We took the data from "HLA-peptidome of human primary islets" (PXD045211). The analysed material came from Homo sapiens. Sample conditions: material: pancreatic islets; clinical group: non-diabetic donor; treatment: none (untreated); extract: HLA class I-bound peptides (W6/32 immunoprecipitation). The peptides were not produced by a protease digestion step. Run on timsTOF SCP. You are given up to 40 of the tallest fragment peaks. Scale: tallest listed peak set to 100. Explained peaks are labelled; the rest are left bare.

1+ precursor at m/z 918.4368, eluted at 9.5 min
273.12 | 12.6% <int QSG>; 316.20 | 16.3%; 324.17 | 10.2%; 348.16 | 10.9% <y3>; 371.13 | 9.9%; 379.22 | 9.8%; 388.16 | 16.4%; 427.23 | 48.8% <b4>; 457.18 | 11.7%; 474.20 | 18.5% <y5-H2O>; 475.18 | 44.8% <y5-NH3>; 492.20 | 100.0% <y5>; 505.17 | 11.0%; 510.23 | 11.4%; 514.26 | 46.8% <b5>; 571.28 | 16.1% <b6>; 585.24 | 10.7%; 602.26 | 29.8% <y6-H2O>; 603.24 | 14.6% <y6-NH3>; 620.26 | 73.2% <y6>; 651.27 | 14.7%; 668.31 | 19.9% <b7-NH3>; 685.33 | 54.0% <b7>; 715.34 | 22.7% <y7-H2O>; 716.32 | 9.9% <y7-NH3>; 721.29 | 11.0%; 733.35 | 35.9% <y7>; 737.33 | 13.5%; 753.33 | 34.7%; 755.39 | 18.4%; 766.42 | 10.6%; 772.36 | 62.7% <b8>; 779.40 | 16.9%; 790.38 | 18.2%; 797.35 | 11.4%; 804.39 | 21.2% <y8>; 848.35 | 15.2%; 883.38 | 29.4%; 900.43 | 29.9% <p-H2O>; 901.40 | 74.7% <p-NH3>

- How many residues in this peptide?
  It contains 9 residues.

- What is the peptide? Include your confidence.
    NALQSGNSQ: very high, 99%

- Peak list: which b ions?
  b4, b5, b6, b7 and b8.

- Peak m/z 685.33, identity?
  The ion observed at m/z 685.33 is b7. It represents the first 7 residues (NALQSGN), charge 1+.